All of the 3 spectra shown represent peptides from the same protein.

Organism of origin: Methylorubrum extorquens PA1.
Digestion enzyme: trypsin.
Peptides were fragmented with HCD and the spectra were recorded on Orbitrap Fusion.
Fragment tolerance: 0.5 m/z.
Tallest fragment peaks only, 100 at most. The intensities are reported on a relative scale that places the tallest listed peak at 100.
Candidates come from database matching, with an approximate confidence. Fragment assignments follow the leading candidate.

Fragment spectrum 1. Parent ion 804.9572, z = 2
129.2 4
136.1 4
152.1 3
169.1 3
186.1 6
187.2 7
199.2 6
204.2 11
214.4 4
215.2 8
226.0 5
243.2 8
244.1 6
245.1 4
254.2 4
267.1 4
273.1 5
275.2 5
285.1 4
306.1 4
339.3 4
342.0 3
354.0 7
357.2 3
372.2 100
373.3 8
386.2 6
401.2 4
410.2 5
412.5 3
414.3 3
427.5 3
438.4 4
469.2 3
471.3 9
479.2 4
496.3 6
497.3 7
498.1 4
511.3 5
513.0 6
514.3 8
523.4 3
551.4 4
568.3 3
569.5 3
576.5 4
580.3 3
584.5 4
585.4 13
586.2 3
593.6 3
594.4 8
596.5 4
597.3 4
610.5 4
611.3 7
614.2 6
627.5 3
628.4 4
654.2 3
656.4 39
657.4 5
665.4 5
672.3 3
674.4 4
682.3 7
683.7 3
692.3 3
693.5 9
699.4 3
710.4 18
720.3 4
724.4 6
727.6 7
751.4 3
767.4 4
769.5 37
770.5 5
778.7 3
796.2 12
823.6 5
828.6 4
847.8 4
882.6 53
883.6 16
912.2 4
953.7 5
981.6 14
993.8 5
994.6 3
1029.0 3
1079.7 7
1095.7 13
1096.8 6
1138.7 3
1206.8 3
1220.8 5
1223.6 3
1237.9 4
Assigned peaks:
129.2 → y1-H2O
204.2 → y2
215.2 → b2
254.2 → b3-H2O
275.2 → y3
372.2 → y4
373.3 → y4 13C
386.2 → b4
471.3 → y5
496.3 → b5-H2O
497.3 → b5-NH3
514.3 → b5
585.4 → y6
586.2 → y6 13C
611.3 → b6-NH3
628.4 → b6
656.4 → y7
657.4 → y7 13C
699.4 → a7
710.4 → b7-NH3
769.5 → y8
770.5 → y8 13C
796.2 → precursor-H2O++
882.6 → y9
883.6 → y9 13C
953.7 → b9
981.6 → y10
1095.7 → y11
1096.8 → y11 13C
1138.7 → b11
1206.8 → y12-NH3
1220.8 → b12-NH3
1223.6 → y12
Best hit: LTGNQNVIIANVPAGK
Reliability: 99%

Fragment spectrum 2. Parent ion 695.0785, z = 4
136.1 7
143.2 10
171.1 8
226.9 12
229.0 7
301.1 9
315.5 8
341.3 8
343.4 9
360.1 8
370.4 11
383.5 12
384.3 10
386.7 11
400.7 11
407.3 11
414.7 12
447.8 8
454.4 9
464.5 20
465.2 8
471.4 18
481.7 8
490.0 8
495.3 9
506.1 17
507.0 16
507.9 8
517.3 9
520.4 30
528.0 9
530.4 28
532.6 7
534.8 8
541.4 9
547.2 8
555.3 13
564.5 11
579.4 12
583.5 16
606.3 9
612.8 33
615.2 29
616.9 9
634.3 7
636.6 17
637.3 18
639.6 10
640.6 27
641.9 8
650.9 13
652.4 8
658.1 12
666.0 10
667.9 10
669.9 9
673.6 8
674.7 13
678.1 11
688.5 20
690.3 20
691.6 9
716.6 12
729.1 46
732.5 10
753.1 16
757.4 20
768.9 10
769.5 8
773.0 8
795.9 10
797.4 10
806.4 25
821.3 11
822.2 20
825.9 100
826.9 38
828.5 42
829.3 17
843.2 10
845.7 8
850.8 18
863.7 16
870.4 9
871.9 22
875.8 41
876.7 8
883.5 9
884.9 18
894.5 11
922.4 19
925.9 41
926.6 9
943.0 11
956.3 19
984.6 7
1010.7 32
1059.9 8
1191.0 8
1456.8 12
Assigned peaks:
136.1 → b2++
370.4 → b3
454.4 → b4-NH3
464.5 → b8++
471.4 → b4
520.4 → y4
530.4 → y9++
564.5 → b10++
650.9 → y19+++
768.9 → y14++
797.4 → y15++
825.9 → y16++
828.5 → b7
875.8 → y17++
922.4 → y8
925.9 → y18++
1010.7 → b9-H2O
Best hit: NRVTGWNVTVGGGMGMTHGETDTFPR
Reliability: 99%

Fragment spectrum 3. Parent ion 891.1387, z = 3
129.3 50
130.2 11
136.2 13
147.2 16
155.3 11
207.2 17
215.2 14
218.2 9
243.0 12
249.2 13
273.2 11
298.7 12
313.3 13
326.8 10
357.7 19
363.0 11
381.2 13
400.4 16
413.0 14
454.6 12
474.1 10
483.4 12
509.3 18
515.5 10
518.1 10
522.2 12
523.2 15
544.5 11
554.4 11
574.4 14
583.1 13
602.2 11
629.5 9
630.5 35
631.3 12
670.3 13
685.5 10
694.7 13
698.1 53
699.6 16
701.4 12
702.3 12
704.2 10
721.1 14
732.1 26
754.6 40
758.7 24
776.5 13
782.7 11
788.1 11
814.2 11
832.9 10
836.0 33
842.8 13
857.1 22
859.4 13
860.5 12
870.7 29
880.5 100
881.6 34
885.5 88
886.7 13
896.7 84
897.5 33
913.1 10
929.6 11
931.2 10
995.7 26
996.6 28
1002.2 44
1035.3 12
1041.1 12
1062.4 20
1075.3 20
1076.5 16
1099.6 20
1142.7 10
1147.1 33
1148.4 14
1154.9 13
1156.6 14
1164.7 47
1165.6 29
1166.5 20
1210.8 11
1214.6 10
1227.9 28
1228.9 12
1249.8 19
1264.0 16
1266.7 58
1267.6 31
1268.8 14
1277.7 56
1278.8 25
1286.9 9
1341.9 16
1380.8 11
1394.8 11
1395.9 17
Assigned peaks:
129.3 → y1-H2O
136.2 → imm(Y)
147.2 → y1
218.2 → y2
249.2 → a2
381.2 → y3
523.2 → y5
583.1 → b10++
630.5 → b17+++
670.3 → y6
698.1 → y13++
732.1 → b13++
754.6 → y14++
776.5 → b6
782.7 → b14++
859.4 → b7-H2O
880.5 → y8
881.6 → y8 13C
885.5 → precursor-H2O+++
896.7 → b16++
995.7 → y9
1075.3 → b19++
1164.7 → b10
1165.6 → b10 13C
1227.9 → b22++
1266.7 → y12
1267.6 → y12 13C
1277.7 → b11
1278.8 → b11 13C
1394.8 → y13
Best hit: LYREDVTASEIKGTLDPLFAAYAK
Reliability: 99%

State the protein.
Sulfite reductase [NADPH] hemoprotein beta-component (cysI, A9W4X6).

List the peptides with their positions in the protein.
NRVTGWNVTVGGGMGMTHGETDTFPR (278-303), LTGNQNVIIANVPAGK (427-442), LYREDVTASEIKGTLDPLFAAYAK (552-575).

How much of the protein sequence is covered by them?
The peptides cover 66 of the 612 residues, i.e. 11%.